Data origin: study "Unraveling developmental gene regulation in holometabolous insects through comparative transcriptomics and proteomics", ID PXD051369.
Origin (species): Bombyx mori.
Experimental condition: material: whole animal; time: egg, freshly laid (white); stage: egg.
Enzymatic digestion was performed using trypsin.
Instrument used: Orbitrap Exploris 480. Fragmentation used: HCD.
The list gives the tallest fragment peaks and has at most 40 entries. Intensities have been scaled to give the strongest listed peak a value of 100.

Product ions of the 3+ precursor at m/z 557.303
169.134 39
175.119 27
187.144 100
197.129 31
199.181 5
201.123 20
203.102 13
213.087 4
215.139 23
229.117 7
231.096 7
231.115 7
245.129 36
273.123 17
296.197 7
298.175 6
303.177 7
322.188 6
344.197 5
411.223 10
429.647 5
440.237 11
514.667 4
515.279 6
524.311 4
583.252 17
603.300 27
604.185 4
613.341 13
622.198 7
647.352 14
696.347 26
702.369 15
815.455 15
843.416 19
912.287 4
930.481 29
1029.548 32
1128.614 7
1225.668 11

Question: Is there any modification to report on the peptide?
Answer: No modifications to list.

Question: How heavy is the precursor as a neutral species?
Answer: It comes to 1668.887 Da, via (m/z − 1.00728) × 3.

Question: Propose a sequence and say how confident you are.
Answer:
* TLTEPVVDLVYHQR: secure

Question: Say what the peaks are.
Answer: 175.119 [y1] | 187.144 [a2] | 197.129 [b2-H2O] | 201.123 [internal DL-CO] | 203.102 [internal TE-CO] | 213.087 [internal TE-H2O] | 215.139 [b2] | 229.117 [internal DL] | 231.096 [internal TE] | 296.197 [internal PVV] | 298.175 [b3-H2O] | 303.177 [y2] | 411.223 [internal PVVD] | 440.237 [y3] | 515.279 [y8++] | 524.311 [internal PVVDL] | 603.300 [y4] | 613.341 [y10++] | 702.369 [y5] | 815.455 [y6] | 930.481 [y7] | 1029.548 [y8] | 1128.614 [y9] | 1225.668 [y10]

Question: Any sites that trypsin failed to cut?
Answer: Missed sites: 0.

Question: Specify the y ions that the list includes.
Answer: y1, y2, y3, y4, y5, y6, y7, y8, y9 and y10.